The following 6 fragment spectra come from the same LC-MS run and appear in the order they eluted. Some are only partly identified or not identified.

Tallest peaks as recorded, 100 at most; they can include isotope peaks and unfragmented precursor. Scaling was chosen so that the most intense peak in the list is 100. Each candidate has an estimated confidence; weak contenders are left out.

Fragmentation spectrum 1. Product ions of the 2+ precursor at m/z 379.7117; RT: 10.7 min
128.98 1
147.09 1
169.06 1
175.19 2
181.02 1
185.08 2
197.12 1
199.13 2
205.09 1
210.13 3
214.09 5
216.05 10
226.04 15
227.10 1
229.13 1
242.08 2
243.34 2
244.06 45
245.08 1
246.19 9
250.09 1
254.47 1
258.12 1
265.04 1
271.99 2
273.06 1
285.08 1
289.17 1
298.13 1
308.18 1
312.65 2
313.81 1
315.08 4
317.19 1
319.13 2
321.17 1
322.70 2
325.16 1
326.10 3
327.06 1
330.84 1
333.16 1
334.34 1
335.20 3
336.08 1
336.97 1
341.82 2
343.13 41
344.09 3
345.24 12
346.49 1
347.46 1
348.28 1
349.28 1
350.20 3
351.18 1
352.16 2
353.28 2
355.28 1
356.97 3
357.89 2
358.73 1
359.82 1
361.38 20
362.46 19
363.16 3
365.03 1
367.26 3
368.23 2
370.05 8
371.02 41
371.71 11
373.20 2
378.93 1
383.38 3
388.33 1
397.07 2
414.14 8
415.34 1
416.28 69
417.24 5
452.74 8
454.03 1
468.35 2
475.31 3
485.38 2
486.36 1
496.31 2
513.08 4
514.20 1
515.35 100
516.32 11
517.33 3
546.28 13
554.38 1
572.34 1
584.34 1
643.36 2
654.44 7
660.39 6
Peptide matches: {"NEVAVAR": 0.95}
Precursor mass error: +0.8 ppm; Measured neutral mass: 757.409 Da; Residues the ladder does not order: A6-R7
Annotated peaks: 216.05 = a2, 226.04 = b2-H2O, 244.06 = b2, 246.19 = y2, 315.08 = a3, 322.70 = y6(2+), 326.10 = b3-NH3, 343.13 = b3, 345.24 = y3, 371.02 = parent-H2O(2+), 414.14 = b4, 415.34 = b4 M+1, 416.28 = y4, 417.24 = y4 M+1, 496.31 = b5-NH3, 515.35 = y5, 516.32 = y5 M+1

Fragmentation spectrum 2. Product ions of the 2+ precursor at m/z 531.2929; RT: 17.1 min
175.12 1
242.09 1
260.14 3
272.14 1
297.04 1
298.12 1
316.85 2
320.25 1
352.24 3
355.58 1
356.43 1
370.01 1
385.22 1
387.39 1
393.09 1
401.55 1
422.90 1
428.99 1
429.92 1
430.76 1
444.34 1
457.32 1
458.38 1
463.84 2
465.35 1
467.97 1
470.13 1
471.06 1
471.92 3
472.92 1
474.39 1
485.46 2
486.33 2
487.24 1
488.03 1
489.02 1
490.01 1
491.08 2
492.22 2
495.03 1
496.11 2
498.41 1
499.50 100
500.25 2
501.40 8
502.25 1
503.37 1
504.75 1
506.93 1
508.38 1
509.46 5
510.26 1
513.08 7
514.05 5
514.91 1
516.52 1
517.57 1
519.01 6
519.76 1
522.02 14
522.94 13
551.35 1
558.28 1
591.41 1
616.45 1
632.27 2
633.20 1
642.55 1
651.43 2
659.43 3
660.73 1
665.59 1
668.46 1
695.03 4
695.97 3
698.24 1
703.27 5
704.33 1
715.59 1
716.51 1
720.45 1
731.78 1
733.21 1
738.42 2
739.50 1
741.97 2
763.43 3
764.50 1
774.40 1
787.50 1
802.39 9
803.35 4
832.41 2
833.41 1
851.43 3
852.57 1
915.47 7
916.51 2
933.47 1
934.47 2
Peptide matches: {"RDNVM(ox)AVLK": 0.50}
Measured neutral mass: 1060.571 Da
Annotated peaks: 260.14 = y2, 522.02 = parent-H2O(2+), 659.43 = y6-NH3, 703.27 = b6, 704.33 = b6 M+1, 802.39 = b7, 803.35 = b7 M+1, 915.47 = b8, 916.51 = b8 M+1

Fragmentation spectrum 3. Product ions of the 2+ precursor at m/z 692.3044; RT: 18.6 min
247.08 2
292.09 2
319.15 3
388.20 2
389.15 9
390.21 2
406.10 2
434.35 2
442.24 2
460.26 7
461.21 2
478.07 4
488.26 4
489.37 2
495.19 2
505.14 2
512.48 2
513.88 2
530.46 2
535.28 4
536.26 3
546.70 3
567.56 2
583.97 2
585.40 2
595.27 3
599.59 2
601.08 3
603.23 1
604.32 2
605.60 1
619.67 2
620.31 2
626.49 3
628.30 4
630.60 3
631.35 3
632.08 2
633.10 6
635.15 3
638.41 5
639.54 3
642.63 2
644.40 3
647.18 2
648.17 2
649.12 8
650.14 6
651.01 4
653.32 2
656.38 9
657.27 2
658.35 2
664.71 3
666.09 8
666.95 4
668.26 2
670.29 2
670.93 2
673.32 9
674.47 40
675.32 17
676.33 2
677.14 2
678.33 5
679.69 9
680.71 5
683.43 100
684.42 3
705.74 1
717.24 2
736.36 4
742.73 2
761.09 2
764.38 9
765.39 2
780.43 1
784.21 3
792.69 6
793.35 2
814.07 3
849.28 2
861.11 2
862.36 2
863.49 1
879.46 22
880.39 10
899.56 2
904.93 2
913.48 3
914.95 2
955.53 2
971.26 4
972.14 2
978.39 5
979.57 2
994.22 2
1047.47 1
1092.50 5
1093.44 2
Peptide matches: none found
Measured neutral mass: 1382.594 Da

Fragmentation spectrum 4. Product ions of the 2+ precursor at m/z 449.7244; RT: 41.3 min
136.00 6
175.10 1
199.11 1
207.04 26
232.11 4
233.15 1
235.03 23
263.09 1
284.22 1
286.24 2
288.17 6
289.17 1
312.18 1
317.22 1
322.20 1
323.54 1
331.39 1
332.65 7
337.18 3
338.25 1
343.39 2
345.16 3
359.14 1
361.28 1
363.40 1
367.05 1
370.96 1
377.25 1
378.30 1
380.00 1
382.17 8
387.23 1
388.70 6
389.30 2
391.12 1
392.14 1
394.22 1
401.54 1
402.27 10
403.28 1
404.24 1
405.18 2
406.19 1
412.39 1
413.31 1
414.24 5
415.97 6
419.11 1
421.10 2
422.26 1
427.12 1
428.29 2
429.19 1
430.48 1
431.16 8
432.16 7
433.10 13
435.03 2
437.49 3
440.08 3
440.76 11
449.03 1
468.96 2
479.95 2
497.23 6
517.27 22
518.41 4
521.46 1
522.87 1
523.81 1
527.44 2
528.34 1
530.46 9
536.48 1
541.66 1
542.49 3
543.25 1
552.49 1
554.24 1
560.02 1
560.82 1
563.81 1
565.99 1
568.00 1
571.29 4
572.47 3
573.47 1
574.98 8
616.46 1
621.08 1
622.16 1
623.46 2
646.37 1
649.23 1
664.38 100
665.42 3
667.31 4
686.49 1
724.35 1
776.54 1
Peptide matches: not identified
Measured neutral mass: 897.434 Da

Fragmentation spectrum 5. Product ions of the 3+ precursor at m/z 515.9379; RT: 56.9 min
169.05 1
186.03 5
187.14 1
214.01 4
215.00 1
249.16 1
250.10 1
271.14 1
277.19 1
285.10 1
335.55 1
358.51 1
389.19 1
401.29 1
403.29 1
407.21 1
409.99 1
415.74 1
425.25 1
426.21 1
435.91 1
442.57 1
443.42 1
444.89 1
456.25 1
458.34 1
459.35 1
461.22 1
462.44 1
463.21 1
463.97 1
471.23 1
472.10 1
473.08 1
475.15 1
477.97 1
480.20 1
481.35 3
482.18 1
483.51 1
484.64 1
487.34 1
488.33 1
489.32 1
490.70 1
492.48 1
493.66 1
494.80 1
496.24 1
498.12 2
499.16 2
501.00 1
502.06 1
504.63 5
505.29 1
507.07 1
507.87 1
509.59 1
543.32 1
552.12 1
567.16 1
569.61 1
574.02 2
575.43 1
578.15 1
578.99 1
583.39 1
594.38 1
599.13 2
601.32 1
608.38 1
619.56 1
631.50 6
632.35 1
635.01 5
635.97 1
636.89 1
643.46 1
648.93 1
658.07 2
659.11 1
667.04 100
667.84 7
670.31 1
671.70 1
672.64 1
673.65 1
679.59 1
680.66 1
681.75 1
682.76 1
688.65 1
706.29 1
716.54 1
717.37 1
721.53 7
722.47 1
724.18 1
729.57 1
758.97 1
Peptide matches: {"NVADYLSISSALHR": 0.90}
Precursor mass error: -1.8 ppm; Measured neutral mass: 1544.792 Da; Residues the ladder does not order: N1-V2, D4-R14
Annotated peaks: 186.03 = a2, 214.01 = b2, 631.50 = y11(2+), 667.04 = y12(2+)

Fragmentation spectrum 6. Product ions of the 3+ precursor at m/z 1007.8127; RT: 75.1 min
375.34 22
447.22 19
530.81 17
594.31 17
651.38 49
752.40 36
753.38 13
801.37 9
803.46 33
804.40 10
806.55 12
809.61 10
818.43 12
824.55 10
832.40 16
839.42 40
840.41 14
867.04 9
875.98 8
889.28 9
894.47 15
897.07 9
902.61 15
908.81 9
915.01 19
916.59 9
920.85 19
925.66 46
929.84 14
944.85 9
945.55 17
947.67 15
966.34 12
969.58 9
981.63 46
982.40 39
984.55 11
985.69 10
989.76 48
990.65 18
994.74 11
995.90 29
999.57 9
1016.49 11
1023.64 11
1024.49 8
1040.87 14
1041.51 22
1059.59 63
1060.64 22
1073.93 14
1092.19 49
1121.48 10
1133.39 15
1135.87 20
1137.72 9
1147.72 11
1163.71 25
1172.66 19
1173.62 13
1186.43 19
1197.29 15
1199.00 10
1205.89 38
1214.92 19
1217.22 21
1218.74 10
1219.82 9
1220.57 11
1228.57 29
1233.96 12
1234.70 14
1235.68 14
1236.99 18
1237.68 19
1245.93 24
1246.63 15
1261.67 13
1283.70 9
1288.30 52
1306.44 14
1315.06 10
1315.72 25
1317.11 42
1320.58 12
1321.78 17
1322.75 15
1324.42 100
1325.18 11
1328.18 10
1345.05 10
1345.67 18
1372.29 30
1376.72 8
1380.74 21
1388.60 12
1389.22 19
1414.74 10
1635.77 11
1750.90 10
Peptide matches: no reliable match
Measured neutral mass: 3020.416 Da

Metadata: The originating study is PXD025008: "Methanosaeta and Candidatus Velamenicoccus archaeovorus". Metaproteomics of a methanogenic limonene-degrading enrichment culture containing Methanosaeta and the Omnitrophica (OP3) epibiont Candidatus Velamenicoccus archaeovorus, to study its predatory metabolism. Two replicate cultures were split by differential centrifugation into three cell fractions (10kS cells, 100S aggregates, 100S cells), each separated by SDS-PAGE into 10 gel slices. Recorded for this sample: run type: fraction series; organism: Methanosaeta and Candidatus Velamenicoccus archaeovorus (enrichment culture); material: cells; medium: methanogenic medium with limonene as carbon source; extract: 10 000 S pellet (10kS cells); fraction: gel slice 01. Proteins were proteolysed with trypsin. Setup: LTQ Orbitrap Velos, CID. Low-resolution MS/MS; allow 0.5 m/z on fragment masses.